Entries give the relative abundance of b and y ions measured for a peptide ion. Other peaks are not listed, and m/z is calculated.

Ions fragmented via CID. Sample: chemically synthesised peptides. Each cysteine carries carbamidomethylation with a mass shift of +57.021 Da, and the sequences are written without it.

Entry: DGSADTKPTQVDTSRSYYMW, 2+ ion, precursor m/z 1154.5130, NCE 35
446.152 <2> (b5)
547.199 <7> (b6)
675.294 <5> (b7)
817.369 <8> (y13^2+)
823.884 <2> (b16^2+)
873.395 <2> (b9)
881.417 <10> (y14^2+)
905.397 <11> (y6)
931.941 <100> (y15^2+)
986.948 <13> (b18^2+)
989.454 <7> (y16^2+)
992.429 <5> (y7)
1001.453 <3> (b10)
1024.973 <6> (y17^2+)
1052.468 <24> (b19^2+)
1068.489 <2> (y18^2+)
1093.477 <41> (y8)
1097.000 <85> (y19^2+)
1100.522 <8> (b11)
1208.504 <18> (y9)
1215.549 <18> (b12)
1307.573 <11> (y10)
1316.596 <1> (b13)
1435.631 <3> (y11)
1536.679 <3> (y12)
1559.730 <2> (b15)
1633.732 <98> (y13)
1646.762 <1> (b16)
1761.827 <4> (y14)
1862.874 <2> (y15)

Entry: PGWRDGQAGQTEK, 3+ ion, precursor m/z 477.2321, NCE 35
147.113 <4> (y1)
155.081 <4> (b2)
249.135 <3> (b4^2+)
276.155 <2> (y2)
306.648 <37> (b5^2+)
317.164 <2> (y6^2+)
335.159 <2> (b6^2+)
341.161 <3> (b3)
377.203 <9> (y3)
399.188 <21> (b7^2+)
434.707 <12> (b8^2+)
463.217 <3> (b9^2+)
467.217 <1> (y9^2+)
497.262 <3> (b4)
505.262 <3> (y4)
527.247 <10> (b10^2+)
545.268 <10> (y10^2+)
562.283 <25> (y5)
577.771 <7> (b11^2+)
612.289 <5> (b5)
633.320 <37> (y6)
638.307 <45> (y11^2+)
642.292 <17> (b12^2+)
666.818 <100> (y12^2+)
669.310 <4> (b6)
797.369 <5> (b7)
818.400 <13> (y8)
868.406 <3> (b8)
925.427 <2> (b9)
933.427 <1> (y9)

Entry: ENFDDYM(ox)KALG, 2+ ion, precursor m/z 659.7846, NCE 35
189.123 <1> (y2)
244.093 <2> (b2)
388.255 <3> (y4)
506.188 <2> (b4)
530.208 <6> (b8^2+)
535.291 <6> (y5)
538.242 <2> (y9^2+)
565.727 <76> (b9^2+)
595.263 <3> (y10^2+)
621.215 <3> (b5)
622.269 <100> (b10^2+)
698.354 <3> (y6)
813.381 <2> (y7)
928.408 <4> (y8)
931.314 <2> (b7)
1059.409 <3> (b8)
1075.476 <2> (y9)
1130.446 <26> (b9)

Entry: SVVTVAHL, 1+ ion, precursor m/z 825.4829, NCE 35
269.161 <37> (y2)
286.176 <2> (b3)
340.198 <33> (y3)
387.224 <3> (b4)
439.266 <11> (y4)
486.292 <7> (b5)
540.314 <24> (y5)
557.329 <20> (b6)
639.382 <15> (y6)
694.388 <100> (b7)
738.451 <8> (y7)

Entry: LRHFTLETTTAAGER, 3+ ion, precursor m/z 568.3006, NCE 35
175.119 <18> (y1)
216.614 <1> (y4^2+)
270.192 <3> (b2)
302.656 <3> (y6^2+)
304.162 <3> (y2)
328.187 <5> (b5^2+)
353.180 <3> (y7^2+)
361.183 <28> (y3)
384.729 <11> (b6^2+)
403.704 <7> (y8^2+)
407.251 <3> (b3)
432.220 <42> (y4)
449.251 <32> (b7^2+)
468.225 <4> (y9^2+)
499.775 <22> (b8^2+)
503.257 <38> (y5)
524.767 <5> (y10^2+)
550.298 <100> (b9^2+)
554.320 <5> (b4)
600.822 <12> (b10^2+)
604.305 <46> (y6)
636.341 <41> (b11^2+)
648.825 <1> (y12^2+)
655.367 <8> (b5)
671.859 <84> (b12^2+)
700.370 <7> (b13^2+)
705.353 <22> (y7)
717.355 <5> (y13^2+)
764.891 <5> (b14^2+)
768.452 <8> (b6)
806.400 <45> (y8)
897.494 <8> (b7)
935.443 <7> (y9)
998.542 <3> (b8)

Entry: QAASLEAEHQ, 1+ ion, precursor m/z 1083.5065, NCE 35
413.178 <8> (y3)
484.215 <26> (y4)
600.299 <2> (b6)
613.258 <12> (y5)
671.336 <4> (b7)
726.342 <9> (y6)
800.378 <16> (b8)
813.374 <23> (y7)
884.411 <23> (y8)
937.437 <100> (b9)
955.448 <8> (y9)

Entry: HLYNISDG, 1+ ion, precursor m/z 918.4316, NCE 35
278.098 <9> (y3)
391.182 <16> (y4)
414.214 <10> (b3)
505.225 <2> (y5)
528.257 <21> (b4)
641.341 <100> (b5)
668.289 <22> (y6)
728.373 <20> (b6)
781.373 <3> (y7)
843.400 <70> (b7)

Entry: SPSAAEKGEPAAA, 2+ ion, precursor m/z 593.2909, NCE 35
185.092 <1> (b2)
272.124 <2> (b3)
329.182 <22> (y4)
343.161 <2> (b4)
414.198 <4> (b5)
477.730 <3> (b10^2+)
501.249 <2> (y11^2+)
513.249 <22> (b11^2+)
515.246 <4> (y6)
543.241 <5> (b6)
548.767 <100> (b12^2+)
643.341 <4> (y7)
671.336 <3> (b7)
728.357 <1> (b8)
772.384 <10> (y8)
843.421 <11> (y9)
857.400 <39> (b9)
914.458 <4> (y10)
1001.490 <4> (y11)
1025.490 <10> (b11)

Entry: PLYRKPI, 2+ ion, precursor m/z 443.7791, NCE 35
132.102 <5> (y1)
211.144 <28> (b2)
229.155 <34> (y2)
329.705 <7> (b5^2+)
338.711 <8> (y5^2+)
357.250 <6> (y3)
374.207 <5> (b3)
378.232 <75> (b6^2+)
395.253 <21> (y6^2+)
513.351 <12> (y4)
530.309 <6> (b4)
658.404 <64> (b5)
676.414 <100> (y5)
755.456 <12> (b6)
789.498 <21> (y6)

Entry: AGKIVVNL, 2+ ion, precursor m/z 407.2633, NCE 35
129.066 <7> (b2)
132.102 <20> (y1)
185.626 <2> (b4^2+)
246.145 <60> (y2)
257.161 <15> (b3)
284.694 <2> (b6^2+)
341.716 <51> (b7^2+)
345.213 <52> (y3)
370.245 <11> (b4)
371.745 <3> (y7^2+)
444.282 <8> (y4)
469.313 <71> (b5)
557.366 <7> (y5)
568.382 <100> (b6)
682.425 <81> (b7)
685.461 <6> (y6)
742.482 <2> (y7)

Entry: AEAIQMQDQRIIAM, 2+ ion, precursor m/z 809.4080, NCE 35
272.124 <4> (b3)
334.180 <3> (y3)
385.208 <3> (b4)
447.264 <2> (y4)
513.267 <4> (b5)
586.280 <31> (b10^2+)
603.365 <7> (y5)
617.308 <4> (y10^2+)
642.822 <73> (b11^2+)
644.307 <9> (b6)
673.850 <2> (y11^2+)
699.364 <100> (b12^2+)
709.368 <2> (y12^2+)
731.423 <6> (y6)
734.882 <83> (b13^2+)
772.366 <6> (b7)
773.889 <5> (y13^2+)
846.450 <6> (y7)
887.393 <6> (b8)
974.509 <7> (y8)
1015.451 <4> (b9)
1105.549 <7> (y9)
1171.552 <10> (b10)
1233.608 <6> (y10)
1284.636 <17> (b11)
1397.721 <6> (b12)

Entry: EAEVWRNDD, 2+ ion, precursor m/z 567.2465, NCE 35
201.087 <5> (b2)
249.072 <3> (y2)
330.130 <8> (b3)
353.151 <2> (y5^2+)
363.115 <7> (y3)
386.193 <6> (b6^2+)
402.685 <9> (y6^2+)
429.198 <9> (b4)
443.214 <5> (b7^2+)
467.207 <10> (y7^2+)
500.728 <14> (b8^2+)
502.725 <11> (y8^2+)
519.216 <53> (y4)
615.277 <5> (b5)
705.295 <100> (y5)
771.378 <7> (b6)
804.363 <22> (y6)
885.421 <2> (b7)
933.406 <10> (y7)
1004.443 <1> (y8)

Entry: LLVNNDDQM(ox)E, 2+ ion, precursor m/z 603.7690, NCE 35
227.175 <32> (b2)
295.096 <27> (y2)
326.244 <55> (b3)
423.154 <12> (y3)
440.287 <32> (b4)
538.181 <35> (y4)
554.330 <43> (b5)
653.208 <20> (y5)
669.357 <25> (b6)
767.251 <27> (y6)
784.384 <25> (b7)
881.294 <100> (y7)
912.442 <50> (b8)
980.363 <8> (y8)
1059.478 <45> (b9)